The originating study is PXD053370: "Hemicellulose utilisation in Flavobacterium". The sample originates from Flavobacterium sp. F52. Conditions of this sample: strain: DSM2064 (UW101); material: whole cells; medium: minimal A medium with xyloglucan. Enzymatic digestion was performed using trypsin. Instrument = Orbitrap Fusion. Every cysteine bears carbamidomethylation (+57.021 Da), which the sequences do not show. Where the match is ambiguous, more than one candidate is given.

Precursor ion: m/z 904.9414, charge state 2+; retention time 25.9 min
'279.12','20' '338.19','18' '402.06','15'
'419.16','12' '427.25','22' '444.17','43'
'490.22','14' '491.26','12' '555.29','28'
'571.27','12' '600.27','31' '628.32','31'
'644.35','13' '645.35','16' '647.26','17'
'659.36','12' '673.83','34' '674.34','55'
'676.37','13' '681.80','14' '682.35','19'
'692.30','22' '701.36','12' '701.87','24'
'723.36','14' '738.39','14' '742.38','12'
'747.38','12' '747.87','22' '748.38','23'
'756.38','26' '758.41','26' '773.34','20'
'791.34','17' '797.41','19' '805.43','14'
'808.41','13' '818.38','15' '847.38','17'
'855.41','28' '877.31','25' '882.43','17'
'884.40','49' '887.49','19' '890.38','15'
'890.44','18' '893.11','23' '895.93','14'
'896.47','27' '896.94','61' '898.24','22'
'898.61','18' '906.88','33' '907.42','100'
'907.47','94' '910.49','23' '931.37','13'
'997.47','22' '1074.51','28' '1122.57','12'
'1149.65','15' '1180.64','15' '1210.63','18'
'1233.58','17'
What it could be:
* SEVFHSDEGLKEYIR	probable, 90%
Mods: none
Elemental formula: C80H121N21O27
Calculated monoisotopic mass: 1807.8741 Da
Matched intensity: 8%
Bond coverage: 5 of 14
Precursor neutral mass: 1807.868 Da
Peak identities: b5 600.27; y11²⁺ 673.83; y12²⁺ 747.38; prec-H2O²⁺ 895.93; b8 931.37; y9 1122.57